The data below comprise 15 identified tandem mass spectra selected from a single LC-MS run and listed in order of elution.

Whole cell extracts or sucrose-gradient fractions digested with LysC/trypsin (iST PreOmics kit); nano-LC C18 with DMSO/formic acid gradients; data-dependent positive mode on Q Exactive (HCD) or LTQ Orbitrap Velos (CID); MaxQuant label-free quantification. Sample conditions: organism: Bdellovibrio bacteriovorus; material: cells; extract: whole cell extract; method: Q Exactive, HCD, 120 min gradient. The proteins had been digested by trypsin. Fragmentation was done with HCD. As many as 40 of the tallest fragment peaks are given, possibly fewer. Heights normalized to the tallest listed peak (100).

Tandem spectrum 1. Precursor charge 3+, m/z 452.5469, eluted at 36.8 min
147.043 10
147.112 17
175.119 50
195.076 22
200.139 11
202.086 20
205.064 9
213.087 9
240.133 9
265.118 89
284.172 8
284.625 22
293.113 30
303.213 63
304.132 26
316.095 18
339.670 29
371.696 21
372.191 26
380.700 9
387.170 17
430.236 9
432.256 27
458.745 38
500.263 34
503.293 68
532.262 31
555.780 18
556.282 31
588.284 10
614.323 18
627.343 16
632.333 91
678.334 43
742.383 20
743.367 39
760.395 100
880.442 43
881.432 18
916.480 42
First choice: YEM(ox)GVQEAEKR - 99%
Monoisotopic mass: 1354.6187 Da | Precursor mass error: +0.1 ppm | Intensity explained: 69% | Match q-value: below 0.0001 | Taxon: Bdellovibrio bacteriovorus
What each peak is: 175.119 y1+ +R, 303.213 y2+ +K, 432.256 y3+ +E, 503.293 y4+ +A, 632.333 y5+ +E, 760.395 y6+ +Q, 380.700 y6++, 430.236 y7++ +V, 916.480 y8+ +G, 458.745 y8++, 532.262 y9++ +M(ox), 293.113 b2+ +YE, 614.323 y5-H2O+, 742.383 y6-H2O+, 743.367 y6-NH3+, 371.696 y6-H2O++, 372.191 y6-NH3++, 500.263 y9-CH4SO++, 265.118 a2+, 205.064 int M(ox)G, 304.132 int M(ox)GV

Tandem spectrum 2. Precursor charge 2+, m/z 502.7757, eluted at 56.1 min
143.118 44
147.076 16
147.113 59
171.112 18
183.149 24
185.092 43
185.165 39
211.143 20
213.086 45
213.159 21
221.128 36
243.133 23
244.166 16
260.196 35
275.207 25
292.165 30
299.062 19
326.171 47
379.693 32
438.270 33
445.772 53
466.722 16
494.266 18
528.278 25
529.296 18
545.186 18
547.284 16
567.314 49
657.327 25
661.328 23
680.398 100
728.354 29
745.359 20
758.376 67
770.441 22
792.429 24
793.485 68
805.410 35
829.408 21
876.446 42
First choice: KAGIDMELK - 99%
Monoisotopic mass: 1003.5372 Da | Precursor mass error: -0.4 ppm | Intensity explained: 16% | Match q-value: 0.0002
What each peak is: 147.113 y1+ +K, 260.196 y2+ +L, 805.410 y7+, 876.446 y8+ +A, 745.359 b7+, 494.266 p-NH3++
Probably mixed in: SSTAEYFAK (2+, m/z 502.24): 528.278 y4+, 657.327 y5+, 728.354 y6+, 829.408 y7+

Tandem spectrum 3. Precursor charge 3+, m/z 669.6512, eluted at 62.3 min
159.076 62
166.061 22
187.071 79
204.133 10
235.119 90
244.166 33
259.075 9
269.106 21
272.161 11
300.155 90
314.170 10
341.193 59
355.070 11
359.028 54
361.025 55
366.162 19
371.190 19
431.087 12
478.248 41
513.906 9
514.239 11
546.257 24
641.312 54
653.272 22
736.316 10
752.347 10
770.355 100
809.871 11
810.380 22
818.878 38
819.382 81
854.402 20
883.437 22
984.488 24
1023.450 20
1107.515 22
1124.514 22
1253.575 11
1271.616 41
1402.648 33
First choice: DALAPHMSAETLEYHHGK - 99%
Monoisotopic mass: 2005.9316 Da | Precursor mass error: +0.1 ppm | Intensity explained: 71% | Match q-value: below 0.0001 | Taxon: Bdellovibrio bacteriovorus
What each peak is: 204.133 y2+ +GK, 341.193 y3+ +H, 478.248 y4+ +H, 641.312 y5+ +Y, 770.355 y6+ +E, 883.437 y7+ +L, 984.488 y8+ +T, 1271.616 y11+ +SAE, 1402.648 y12+ +M, 818.878 y14++ +PH, 854.402 y15++ +A, 187.071 b2+ +DA, 300.155 b3+ +L, 371.190 b4+ +A, 1023.450 b10+, 1124.514 b11+ +T, 752.347 y6-H2O+, 1253.575 y11-H2O+, 809.871 y14-H2O++, 810.380 y14-NH3++, 159.076 a2+, 272.161 a3+, 235.119 int PH, 269.106 int HM, 653.272 int PHMSAE

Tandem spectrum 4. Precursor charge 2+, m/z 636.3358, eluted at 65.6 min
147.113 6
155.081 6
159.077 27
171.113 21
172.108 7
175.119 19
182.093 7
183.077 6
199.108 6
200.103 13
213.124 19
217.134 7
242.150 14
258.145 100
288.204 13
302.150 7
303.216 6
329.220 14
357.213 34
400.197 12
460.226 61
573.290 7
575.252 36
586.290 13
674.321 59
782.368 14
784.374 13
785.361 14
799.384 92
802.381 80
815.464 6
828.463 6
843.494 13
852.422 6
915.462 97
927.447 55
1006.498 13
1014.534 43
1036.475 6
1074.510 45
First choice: SAVVIQVDGNNR - 90%
Monoisotopic mass: 1270.6630 Da | Precursor mass error: -4.6 ppm | Intensity explained: 62% | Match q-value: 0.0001 | Taxon: Bdellovibrio bacteriovorus
What each peak is: 175.119 y1+ +R, 460.226 y4+ +GNN, 575.252 y5+ +D, 674.321 y6+ +V, 802.381 y7+ +Q, 915.462 y8+ +I, 1014.534 y9+ +V, 159.077 b2+ +SA, 258.145 b3+ +V, 357.213 b4+ +V, 784.374 y7-H2O+, 785.361 y7-NH3+, 329.220 a4+, 171.113 int AV, 242.150 int IQ
Probably mixed in: TPFGAPEFHNR (2+, m/z 636.81): 199.108 b2+, 573.290 y4+, 799.384 y6+, 927.447 y8+, 1074.510 y9+

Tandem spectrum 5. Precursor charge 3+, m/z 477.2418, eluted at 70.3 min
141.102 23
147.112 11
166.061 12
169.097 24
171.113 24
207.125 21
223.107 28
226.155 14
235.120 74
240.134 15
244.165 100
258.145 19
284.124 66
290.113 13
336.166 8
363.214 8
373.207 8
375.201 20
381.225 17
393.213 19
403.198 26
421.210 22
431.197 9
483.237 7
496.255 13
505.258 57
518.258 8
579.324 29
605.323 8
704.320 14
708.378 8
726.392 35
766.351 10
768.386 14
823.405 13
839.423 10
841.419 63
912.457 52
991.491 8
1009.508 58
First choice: IGSYPADFTPHPK - 99%
Monoisotopic mass: 1428.7038 Da | Precursor mass error: -0.1 ppm | Intensity explained: 87% | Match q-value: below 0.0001 | Taxon: Bdellovibrio bacteriovorus
What each peak is: 147.112 y1+ +K, 244.165 y2+ +P, 381.225 y3+ +H, 579.324 y5+ +TP, 726.392 y6+ +F, 841.419 y7+ +D, 912.457 y8+ +A, 1009.508 y9+ +P, 505.258 y9++, 171.113 b2+ +IG, 258.145 b3+ +S, 421.210 b4+ +Y, 518.258 b5+ +P, 704.320 b7+ +AD, 226.155 y2-H2O+, 363.214 y3-H2O+, 708.378 y6-H2O+, 823.405 y7-H2O+, 991.491 y9-H2O+, 496.255 y9-H2O++, 240.134 b3-H2O+, 403.198 b4-H2O+, 393.213 a4+, 141.102 int PA-CO, 169.097 int PA, 207.125 int PH-CO, 235.120 int PH, 284.124 int PAD, 336.166 int TPH, 483.237 int FTPH

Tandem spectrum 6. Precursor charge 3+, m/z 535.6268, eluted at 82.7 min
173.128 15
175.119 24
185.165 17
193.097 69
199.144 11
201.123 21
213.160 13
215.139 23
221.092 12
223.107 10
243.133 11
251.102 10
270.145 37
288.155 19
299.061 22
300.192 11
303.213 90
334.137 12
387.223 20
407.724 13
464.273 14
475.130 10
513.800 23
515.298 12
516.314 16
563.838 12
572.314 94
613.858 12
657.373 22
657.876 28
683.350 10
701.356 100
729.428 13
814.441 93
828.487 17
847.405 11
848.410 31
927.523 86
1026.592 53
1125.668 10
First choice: AGYSTVVLIEGPDKR - 99%
Monoisotopic mass: 1603.8570 Da | Precursor mass error: +1.0 ppm | Intensity explained: 86% | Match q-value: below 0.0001 | Taxon: Bdellovibrio bacteriovorus
What each peak is: 175.119 y1+ +R, 303.213 y2+ +K, 515.298 y4+ +PD, 572.314 y5+ +G, 701.356 y6+ +E, 814.441 y7+ +I, 407.724 y7++, 927.523 y8+ +L, 1026.592 y9+ +V, 513.800 y9++, 1125.668 y10+ +V, 613.858 y11++ +T, 657.373 y12++ +S, 683.350 y6-H2O+, 173.128 int TV-CO, 185.165 int VL-CO, 193.097 int GY-CO, 199.144 int VV, 201.123 int TV, 213.160 int VL, 215.139 int IE-CO, 221.092 int GY, 223.107 int YS-CO, 243.133 int IE, 251.102 int YS, 270.145 int STV-H2O, 288.155 int STV, 300.192 int TVV, 387.223 int STVV, 657.876 y12++ iso1

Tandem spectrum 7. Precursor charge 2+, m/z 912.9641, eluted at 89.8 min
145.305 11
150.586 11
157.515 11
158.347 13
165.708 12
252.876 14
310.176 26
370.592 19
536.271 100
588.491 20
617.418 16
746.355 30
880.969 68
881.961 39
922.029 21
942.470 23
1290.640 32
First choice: M(ox)REEIAPVYLAPEYK - 90%
Monoisotopic mass: 1823.9128 Da | Precursor mass error: +0.5 ppm | Intensity explained: 53% | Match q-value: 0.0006 | Taxon: Bdellovibrio bacteriovorus
What each peak is: 310.176 y2+ +YK, 536.271 y4+ +PE, 746.355 b6+, 942.470 b8+ +PV, 880.969 p-CH4SO++

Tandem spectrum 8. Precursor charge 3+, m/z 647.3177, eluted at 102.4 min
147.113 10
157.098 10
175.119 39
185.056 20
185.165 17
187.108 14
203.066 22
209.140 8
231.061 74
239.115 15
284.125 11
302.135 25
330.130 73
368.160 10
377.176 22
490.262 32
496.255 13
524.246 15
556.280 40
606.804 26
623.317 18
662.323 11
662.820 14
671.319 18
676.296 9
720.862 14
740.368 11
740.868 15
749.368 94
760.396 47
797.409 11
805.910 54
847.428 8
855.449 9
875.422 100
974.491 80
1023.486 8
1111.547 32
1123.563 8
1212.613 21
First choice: DDVLGVETHVDNGVISDR - 99%
Monoisotopic mass: 1938.9283 Da | Precursor mass error: +1.5 ppm | Intensity explained: 81% | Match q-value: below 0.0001 | Taxon: Bdellovibrio bacteriovorus
What each peak is: 175.119 y1+ +R, 377.176 y3+ +SD, 490.262 y4+ +I, 760.396 y7+ +NGV, 875.422 y8+ +D, 974.491 y9+ +V, 1111.547 y10+ +H, 556.280 y10++, 606.804 y11++ +T, 671.319 y12++ +E, 720.862 y13++ +V, 749.368 y14++ +G, 805.910 y15++ +L, 855.449 y16++ +V, 231.061 b2+ +DD, 330.130 b3+ +V, 662.323 y12-H2O++, 740.368 y14-H2O++, 203.066 a2+, 302.135 a3+, 157.098 int GV, 239.115 int TH, 662.820 y12-H2O++ iso1, 740.868 y14-H2O++ iso1

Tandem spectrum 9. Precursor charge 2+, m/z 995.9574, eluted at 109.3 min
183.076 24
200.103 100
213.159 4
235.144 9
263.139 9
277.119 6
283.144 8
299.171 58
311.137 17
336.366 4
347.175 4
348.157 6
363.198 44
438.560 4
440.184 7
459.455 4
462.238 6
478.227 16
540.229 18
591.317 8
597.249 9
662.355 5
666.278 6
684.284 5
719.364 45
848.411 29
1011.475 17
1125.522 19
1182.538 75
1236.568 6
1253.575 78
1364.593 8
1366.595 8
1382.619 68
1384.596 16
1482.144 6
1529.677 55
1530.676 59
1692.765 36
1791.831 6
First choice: AQVYFEAGNYEGALDTSR - 99%
Monoisotopic mass: 1989.9068 Da | Precursor mass error: -3.3 ppm | Intensity explained: 90% | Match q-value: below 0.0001 | Taxon: Bdellovibrio bacteriovorus
What each peak is: 363.198 y3+ +TSR, 478.227 y4+ +D, 591.317 y5+ +L, 662.355 y6+ +A, 719.364 y7+ +G, 848.411 y8+ +E, 1011.475 y9+ +Y, 1125.522 y10+ +N, 1182.538 y11+ +G, 1253.575 y12+ +A, 1382.619 y13+ +E, 1529.677 y14+ +F, 1692.765 y15+ +Y, 1791.831 y16+ +V, 200.103 b2+ +AQ, 299.171 b3+ +V, 462.238 b4+ +Y, 1236.568 y12-NH3+, 1364.593 y13-H2O+, 183.076 b2-NH3+, 235.144 int VY-CO, 263.139 int VY, 277.119 int FE, 283.144 int YF-CO, 311.137 int YF, 348.157 int FEA, 440.184 int YFE, 1530.676 y14+ iso1

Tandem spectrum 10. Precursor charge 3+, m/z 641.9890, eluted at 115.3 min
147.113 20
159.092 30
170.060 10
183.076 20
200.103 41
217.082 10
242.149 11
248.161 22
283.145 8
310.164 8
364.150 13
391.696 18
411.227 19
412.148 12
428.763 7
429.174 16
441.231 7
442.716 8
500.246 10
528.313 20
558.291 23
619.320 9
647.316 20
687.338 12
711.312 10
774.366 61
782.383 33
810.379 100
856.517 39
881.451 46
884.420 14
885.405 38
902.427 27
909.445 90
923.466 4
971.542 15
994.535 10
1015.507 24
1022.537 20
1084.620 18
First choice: VDREFYVLQSEFYTK - 99%
Monoisotopic mass: 1922.9414 Da | Precursor mass error: +1.9 ppm | Intensity explained: 69% | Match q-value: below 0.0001 | Taxon: Bdellovibrio bacteriovorus
What each peak is: 147.113 y1+ +K, 248.161 y2+ +T, 411.227 y3+ +Y, 558.291 y4+ +F, 687.338 y5+ +E, 774.366 y6+ +S, 902.427 y7+ +Q, 1015.507 y8+ +L, 500.246 b4+, 647.316 b5+ +F, 810.379 b6+ +Y, 909.445 b7+ +V, 1022.537 b8+ +L, 619.320 b10++ +QS, 884.420 y7-H2O+, 885.405 y7-NH3+, 442.716 y7-H2O++, 782.383 a6+, 881.451 a7+, 994.535 a8+, 217.082 int SE, 242.149 int LQ, 364.150 int SEF

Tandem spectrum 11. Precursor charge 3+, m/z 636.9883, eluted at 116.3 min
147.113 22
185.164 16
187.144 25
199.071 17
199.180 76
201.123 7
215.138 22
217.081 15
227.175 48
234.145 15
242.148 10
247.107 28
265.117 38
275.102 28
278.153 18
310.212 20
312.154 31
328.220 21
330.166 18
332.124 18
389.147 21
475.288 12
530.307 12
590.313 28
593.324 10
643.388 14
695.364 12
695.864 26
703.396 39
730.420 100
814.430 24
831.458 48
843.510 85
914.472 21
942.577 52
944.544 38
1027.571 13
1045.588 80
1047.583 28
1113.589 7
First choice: EYGGLGFSALAHSEVIMK - 90%
Monoisotopic mass: 1907.9451 Da | Precursor mass error: -1.1 ppm | Intensity explained: 17% | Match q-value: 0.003 | Taxon: Bdellovibrio bacteriovorus
What each peak is: 147.113 y1+ +K, 278.153 y2+ +M, 914.472 y8+, 1027.571 y9+ +L, 593.324 y11++ +SA, 695.364 y13++ +GF, 275.102 b2-H2O+, 332.124 b3-H2O+, 389.147 b4-H2O+, 265.117 a2+
Probably mixed in: ILTLQLDQLSK (2+, m/z 636.38): 227.175 b2+, 234.145 y2+, 475.288 y4+, 590.313 y5+, 703.396 y6+, 831.458 y7+, 944.544 y8+, 1045.588 y9+

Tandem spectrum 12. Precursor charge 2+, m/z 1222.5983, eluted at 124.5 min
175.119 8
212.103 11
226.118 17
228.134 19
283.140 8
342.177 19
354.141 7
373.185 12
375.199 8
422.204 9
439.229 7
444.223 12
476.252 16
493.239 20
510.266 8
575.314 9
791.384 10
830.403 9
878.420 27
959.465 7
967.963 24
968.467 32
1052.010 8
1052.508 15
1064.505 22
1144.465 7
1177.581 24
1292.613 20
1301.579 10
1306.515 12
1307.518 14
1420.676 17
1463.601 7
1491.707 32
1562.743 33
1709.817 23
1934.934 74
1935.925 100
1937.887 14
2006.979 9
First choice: LNNPAPQFAAQDLWSSEVTAER - 99%
Monoisotopic mass: 2443.1768 Da | Precursor mass error: +2.1 ppm | Intensity explained: 87% | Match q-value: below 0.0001 | Taxon: Bdellovibrio bacteriovorus
What each peak is: 175.119 y1+ +R, 375.199 y3+ +AE, 476.252 y4+ +T, 575.314 y5+ +V, 791.384 y7+ +SE, 878.420 y8+ +S, 1064.505 y9+ +W, 1177.581 y10+ +L, 1292.613 y11+ +D, 1420.676 y12+ +Q, 1491.707 y13+ +A, 1562.743 y14+ +A, 1709.817 y15+ +F, 1934.934 y17+ +PQ, 967.963 y17++, 1052.010 y19++ +PA, 228.134 b2+ +LN, 342.177 b3+ +N, 439.229 b4+ +P, 510.266 b5+ +A, 422.204 b4-NH3+, 493.239 b5-NH3+, 212.103 int NP, 226.118 int PQ, 283.140 int NPA, 373.185 int PQF, 444.223 int APQF, 968.467 y17++ iso1, 1052.508 y19++ iso1, 1935.925 y17+ iso1

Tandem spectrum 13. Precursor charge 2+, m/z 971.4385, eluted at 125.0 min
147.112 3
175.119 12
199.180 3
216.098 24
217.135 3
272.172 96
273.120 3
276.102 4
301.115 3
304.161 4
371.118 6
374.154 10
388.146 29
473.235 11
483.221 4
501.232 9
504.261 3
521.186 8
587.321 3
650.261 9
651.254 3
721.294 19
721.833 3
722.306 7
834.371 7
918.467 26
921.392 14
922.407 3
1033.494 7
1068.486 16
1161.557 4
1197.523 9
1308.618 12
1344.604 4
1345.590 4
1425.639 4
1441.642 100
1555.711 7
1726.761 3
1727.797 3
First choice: SQGDIPFEFSIAGC(cam)EER - 99%
Monoisotopic mass: 1940.8574 Da | Precursor mass error: +2.6 ppm | Intensity explained: 54% | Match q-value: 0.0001 | Taxon: Bdellovibrio bacteriovorus
What each peak is: 175.119 y1+ +R, 304.161 y2+ +E, 650.261 y5+ +GC(cam)E, 721.294 y6+ +A, 834.371 y7+ +I, 1068.486 y9+ +FS, 1197.523 y10+ +E, 1344.604 y11+ +F, 1441.642 y12+ +P, 1726.761 y15+ +GDI, 216.098 b2+ +SQ, 273.120 b3+ +G, 388.146 b4+ +D, 501.232 b5+ +I, 371.118 b4-NH3+, 483.221 b5-H2O+, 473.235 a5+, 301.115 int QGD

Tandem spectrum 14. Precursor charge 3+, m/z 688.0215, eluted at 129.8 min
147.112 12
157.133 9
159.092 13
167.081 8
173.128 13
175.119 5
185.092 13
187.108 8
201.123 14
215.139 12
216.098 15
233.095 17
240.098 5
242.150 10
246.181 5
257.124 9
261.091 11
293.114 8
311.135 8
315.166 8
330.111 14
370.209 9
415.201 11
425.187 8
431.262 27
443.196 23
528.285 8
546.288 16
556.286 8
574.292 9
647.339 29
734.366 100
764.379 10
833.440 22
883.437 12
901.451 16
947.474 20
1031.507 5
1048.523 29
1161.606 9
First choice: EMSLLQQALTNVSTDGQVK - 99%
Monoisotopic mass: 2061.0412 Da | Precursor mass error: +0.7 ppm | Intensity explained: 83% | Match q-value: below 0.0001 | Taxon: Bdellovibrio bacteriovorus
What each peak is: 147.112 y1+ +K, 246.181 y2+ +V, 431.262 y4+ +GQ, 546.288 y5+ +D, 647.339 y6+ +T, 734.366 y7+ +S, 833.440 y8+ +V, 947.474 y9+ +N, 1048.523 y10+ +T, 1161.606 y11+ +L, 261.091 b2+ +EM, 574.292 b5+ +SLL, 901.451 b8+ +QQA, 528.285 y5-H2O+, 315.166 y6-H2O++, 1031.507 y10-NH3+, 330.111 b3-H2O+, 443.196 b4-H2O+, 556.286 b5-H2O+, 883.437 b8-H2O+, 233.095 a2+, 173.128 int SL-CO, 187.108 int VS, 201.123 int SL, 215.139 int LT, 216.098 int TN, 242.150 int LQ, 257.124 int QQ, 370.209 int LQQ

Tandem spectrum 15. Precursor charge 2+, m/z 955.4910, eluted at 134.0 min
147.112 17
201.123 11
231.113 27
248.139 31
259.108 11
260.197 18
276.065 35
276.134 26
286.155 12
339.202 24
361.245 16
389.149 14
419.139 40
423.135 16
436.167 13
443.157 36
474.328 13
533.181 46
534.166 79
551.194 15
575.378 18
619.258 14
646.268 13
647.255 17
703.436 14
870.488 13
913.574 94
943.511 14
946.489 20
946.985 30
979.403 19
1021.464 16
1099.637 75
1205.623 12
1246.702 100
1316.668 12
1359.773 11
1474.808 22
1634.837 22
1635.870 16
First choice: QFC(cam)DIFGEPLQTLTLK - 99%
Monoisotopic mass: 1908.9655 Da | Precursor mass error: +1.0 ppm | Intensity explained: 83% | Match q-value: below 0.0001 | Taxon: Bdellovibrio bacteriovorus
What each peak is: 147.112 y1+ +K, 260.197 y2+ +L, 361.245 y3+ +T, 474.328 y4+ +L, 575.378 y5+ +T, 703.436 y6+ +Q, 913.574 y8+ +PL, 1099.637 y10+ +GE, 1246.702 y11+ +F, 1359.773 y12+ +I, 1474.808 y13+ +D, 1634.837 y14+ +C(cam), 276.134 b2+ +QF, 436.167 b3+ +C(cam), 551.194 b4+ +D, 259.108 b2-NH3+, 419.139 b3-NH3+, 533.181 b4-H2O+, 534.166 b4-NH3+, 646.268 b5-H2O+, 647.255 b5-NH3+, 979.403 b8-H2O+, 248.139 a2+, 946.489 p-H2O++, 946.985 p-NH3++, 276.065 int C(cam)D, 339.202 int PLQ, 389.149 int C(cam)DI, 423.135 int FC(cam)D